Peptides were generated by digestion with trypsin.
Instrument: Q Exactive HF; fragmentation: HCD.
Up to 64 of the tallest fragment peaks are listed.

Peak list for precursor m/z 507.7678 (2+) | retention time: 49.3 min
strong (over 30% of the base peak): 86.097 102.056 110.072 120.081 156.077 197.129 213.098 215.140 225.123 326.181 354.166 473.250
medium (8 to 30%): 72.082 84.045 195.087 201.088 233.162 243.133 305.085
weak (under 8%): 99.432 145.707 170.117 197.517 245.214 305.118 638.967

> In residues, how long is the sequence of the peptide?
9 residues long.

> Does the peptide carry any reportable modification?
No.

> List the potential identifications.
ELEAVFLGH (99%)

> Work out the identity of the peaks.
V immonium 72.082
E-H2O immonium 84.045
L/I immonium 86.097
a(1) 102.056
H immonium 110.072
F immonium 120.081
y(1) 156.077
y(2)-H2O 195.087
internal-EA 201.088
y(2) 213.098
a(2) 215.140
b(2)-H2O 225.123
b(2) 243.133
y(3) 326.181
b(3)-H2O 354.166
y(4) 473.250

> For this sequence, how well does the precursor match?
The theoretical value, m/z 507.7664, yields a relative error of +2.8 ppm.

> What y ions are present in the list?
y1, y2, y3 and y4.

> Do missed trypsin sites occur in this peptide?
None were missed.